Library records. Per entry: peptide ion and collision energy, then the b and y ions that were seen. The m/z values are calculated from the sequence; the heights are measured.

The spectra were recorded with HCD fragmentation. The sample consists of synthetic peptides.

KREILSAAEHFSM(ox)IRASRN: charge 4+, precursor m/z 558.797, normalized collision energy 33
133.061	51	y1
264.169	4	b4 2+
285.203	4	b2
289.162	3	y2
320.711	11	b5 2+
358.712	3	y6 2+
364.227	8	b6 2+
376.194	3	y3
399.745	28	b7 2+
412.208	77	y10 3+
414.246	6	b3
432.229	6	y7 2+
435.264	20	b8 2+
447.231	9	y4
455.223	14	y11 3+
457.246	2	b12 3+
475.745	35	y8 2+
478.902	26	y12 3+
499.785	19	b9 2+
502.581	13	y13 3+
506.257	4	b13 3+
527.330	10	b4
531.591	12	y14 3+
549.280	100	y9 2+
568.315	33	b10 2+
617.809	66	y10 2+
640.414	12	b5
641.849	15	b11 2+
649.995	5	y17 3+
682.330	47	y11 2+
717.849	18	y12 2+
727.446	6	b6
753.368	10	y13 2+
796.884	12	y14 2+
798.483	15	b7
869.520	14	b8
998.563	24	b9

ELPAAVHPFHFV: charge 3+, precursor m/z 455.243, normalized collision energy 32
118.086	5	y1
243.134	22	b2
265.155	62	y2
323.671	45	y5 2+
392.200	26	y6 2+
402.214	52	y3
441.735	11	y7 2+
477.253	39	y8 2+
512.772	67	y9 2+
549.282	24	y4
550.288	5	b10 2+
561.298	60	y10 2+
646.335	100	y5
783.394	26	y6
882.462	12	y7
953.499	21	y8
1024.536	13	y9

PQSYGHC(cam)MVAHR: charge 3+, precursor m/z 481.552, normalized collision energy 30
175.119	38	y1
226.119	35	b2
312.178	13	y2
335.651	9	b6 2+
383.215	42	y3
387.181	7	y6 2+
415.666	7	b7 2+
455.710	11	y7 2+
482.283	53	y4
484.221	25	y8 2+
565.753	10	y9 2+
609.269	100	y10 2+
613.324	43	y5
670.294	9	b6
673.298	23	y11 2+
773.355	43	y6
967.435	10	y8

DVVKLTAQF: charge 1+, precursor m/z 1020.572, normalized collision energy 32
215.103	61	b2
314.171	42	b3
442.266	22	b4
555.350	100	b5
579.314	23	y5
656.398	53	b6
707.409	39	y6
727.435	37	b7
806.477	17	y7

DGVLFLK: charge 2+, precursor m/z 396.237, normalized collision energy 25
147.113	17	y1
173.056	15	b2
260.197	22	y2
260.678	4	y4 2+
272.124	18	b3
310.213	3	y5 2+
338.723	1	y6 2+
385.208	2	b4
407.265	31	y3
520.349	100	y4
532.277	1	b5
619.418	18	y5
645.361	1	b6
676.439	8	y6

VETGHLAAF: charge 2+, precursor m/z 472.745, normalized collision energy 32
166.086	100	y1
229.118	44	b2
237.123	29	y2
308.166	10	y6 2+
319.169	8	b6 2+
524.246	27	b5
637.330	17	b6
708.367	23	b7
716.373	29	y7
779.405	9	b8
845.415	19	y8

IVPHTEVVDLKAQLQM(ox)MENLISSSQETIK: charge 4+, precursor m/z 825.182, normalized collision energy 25
147.113	5	y1
213.160	9	b2
260.197	2	y2
361.245	3	y3
438.253	2	b8 2+
490.287	3	y4
496.767	4	y9 2+
548.319	2	b5
606.998	10	b16 3+
618.346	5	y5
651.874	2	b12 2+
677.362	2	b6
693.692	3	b18 3+
705.378	14	y6
715.904	6	b13 2+
731.706	3	b19 3+
732.373	4	y19 3+
769.401	27	b20 3+
770.068	20	y20 3+
772.446	6	b14 2+
792.410	25	y7
807.096	2	b21 3+
836.475	10	b15 2+
875.499	3	b8
879.442	100	y8
934.461	4	y16 2+
975.513	8	b17 2+
990.525	6	b9
992.526	35	y9
1040.034	11	b18 2+
1097.056	27	b19 2+
1098.056	23	y19 2+
1103.609	7	b10
1105.610	5	y10
1153.598	23	b20 2+
1154.598	15	y20 2+
1219.653	6	y11

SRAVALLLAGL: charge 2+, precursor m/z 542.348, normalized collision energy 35
132.102	19	y1
189.123	24	y2
260.160	8	y3
299.687	3	b6 2+
315.178	1	b3
356.229	9	b7 2+
373.245	2	y4
412.771	3	b8 2+
414.246	1	b4
485.283	5	b5
598.367	33	b6
711.451	100	b7
824.535	40	b8
895.572	19	b9
952.594	13	b10

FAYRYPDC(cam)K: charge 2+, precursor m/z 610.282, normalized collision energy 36
147.113	23	y1
219.113	12	b2
307.143	74	y2
422.170	3	y3
519.223	12	y4
536.748	7	y8 2+
538.277	25	b4
682.286	4	y5
701.341	12	b5
838.388	4	y6
913.420	100	b7
1001.451	23	y7
1072.488	17	y8

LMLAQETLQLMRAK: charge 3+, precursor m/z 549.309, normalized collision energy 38
147.113	16	y1
245.132	97	b2
358.216	11	b3
373.721	3	y6 2+
374.251	32	y3
429.253	2	b4
430.263	7	y7 2+
480.787	10	y8 2+
505.292	57	y4
545.308	11	y9 2+
557.312	1	b5
609.337	22	y10 2+
618.376	83	y5
644.856	38	y11 2+
701.398	20	y12 2+
746.434	100	y6
766.918	5	y13 2+
787.402	1	b7
859.518	57	y7
960.566	76	y8
1089.609	70	y9
1217.667	19	y10
1272.669	2	b11
1288.704	16	y11